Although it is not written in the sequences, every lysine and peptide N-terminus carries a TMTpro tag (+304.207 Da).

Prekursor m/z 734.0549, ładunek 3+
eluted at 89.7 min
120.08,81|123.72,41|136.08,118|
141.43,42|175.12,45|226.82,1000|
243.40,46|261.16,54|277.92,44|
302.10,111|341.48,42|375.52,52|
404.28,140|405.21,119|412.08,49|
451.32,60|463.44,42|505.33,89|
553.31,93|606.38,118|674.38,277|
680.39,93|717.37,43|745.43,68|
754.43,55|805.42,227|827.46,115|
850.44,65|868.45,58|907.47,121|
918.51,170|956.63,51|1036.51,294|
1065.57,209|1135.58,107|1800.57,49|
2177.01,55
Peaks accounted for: b7 at 1036.51, y6 at 674.38, y7 at 805.42, y9 at 1065.57, y8 at 918.51, b1 at 404.28, b6 at 907.47, y3 at 405.21, b3 at 606.38, internal-EN[Deamidated]G at 302.10, b8 at 1135.58, b2 at 505.33, immonium F at 120.08, b5 at 850.44, internal-FL at 261.16, y1 at 175.12
Rank 1: VTTEN[Deamidated]GEVFLMGLVTER (confidence 0.95)
Modifications: deamidation on N5
Elemental formula: C90[13C]7H159N21[15N]2O32S
Intensity explained: 50%
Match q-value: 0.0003
Observed mass: 2199.143 Da

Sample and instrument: The peptides come from proteins digested with trypsin. The instrument used was Orbitrap Fusion Lumos.